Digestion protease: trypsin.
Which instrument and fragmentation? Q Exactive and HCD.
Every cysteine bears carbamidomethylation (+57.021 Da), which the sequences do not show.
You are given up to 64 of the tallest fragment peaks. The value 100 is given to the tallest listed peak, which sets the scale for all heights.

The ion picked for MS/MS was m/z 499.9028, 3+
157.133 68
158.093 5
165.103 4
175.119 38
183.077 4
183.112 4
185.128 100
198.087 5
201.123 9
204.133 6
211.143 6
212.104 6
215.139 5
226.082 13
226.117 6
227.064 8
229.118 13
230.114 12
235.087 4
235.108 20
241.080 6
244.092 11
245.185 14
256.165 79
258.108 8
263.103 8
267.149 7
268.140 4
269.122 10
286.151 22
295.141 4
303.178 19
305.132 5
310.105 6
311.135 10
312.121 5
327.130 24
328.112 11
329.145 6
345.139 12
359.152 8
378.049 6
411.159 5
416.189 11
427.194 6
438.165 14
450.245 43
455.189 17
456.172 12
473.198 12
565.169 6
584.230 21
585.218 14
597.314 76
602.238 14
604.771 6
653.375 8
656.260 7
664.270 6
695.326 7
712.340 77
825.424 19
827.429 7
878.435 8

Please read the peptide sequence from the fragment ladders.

A precursor at m/z 499.9028 with charge 3+ means a neutral mass of 1496.687 Da.

y ladder (C-terminus first), start = water + proton (19.018):
y1 175.119: +156.101 = R
y2 303.178: +128.059 = Q
y3 450.245: +147.067 = F
y4 597.314: +147.069 = F
y5 712.340: +115.026 = D
y6 825.424: +113.084 = L/I
Intact peptide (MH+) less the final y ion: 672.27 = an unassigned stretch

From a start of one proton (1.007), the b ions read from the N-terminal end:
b2 244.092: +243.085 = perhaps D + Q, or E + N, or G + W (order unknown)
b3 345.139: +101.047 = T
b4 473.198: +128.059 = Q
b5 602.238: +129.040 = E

b 602.238 plus y 825.424 differs from the neutral mass plus two protons by 71.04 = A

So far the sequence reads [243.085 Da]TQEALDFFQR, with masses in place of the unread parts. I and L are not distinguished.

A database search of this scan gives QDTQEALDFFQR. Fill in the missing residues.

243.085: QD, 243.086 by calculation
Its calculated mass is 1496.690 Da, and the precursor gives 1496.687.

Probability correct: 0.99
Peak identities: 175.12 is y1; 303.18 is y2; 450.25 is y3; 597.31 is y4; 712.34 is y5; 825.42 is y6; 244.09 is b2; 345.14 is b3; 473.20 is b4; 602.24 is b5; 158.09 is y1-NH3; 286.15 is y2-NH3; 226.08 is b2-H2O; 227.06 is b2-NH3; 327.13 is b3-H2O; 328.11 is b3-NH3; 455.19 is b4-H2O; 456.17 is b4-NH3; 584.23 is b5-H2O; 585.22 is b5-NH3; 157.13 is int AL-CO; 185.13 is int AL; 201.12 is int LD-CO; 212.10 is int TQ-H2O; 229.12 is int LD; 230.11 is int TQ; 235.11 is int DF-CO; 258.11 is int QE; 263.10 is int DF; 267.15 is int FF-CO; 295.14 is int FF; 311.14 is int QEA-H2O; 329.15 is int QEA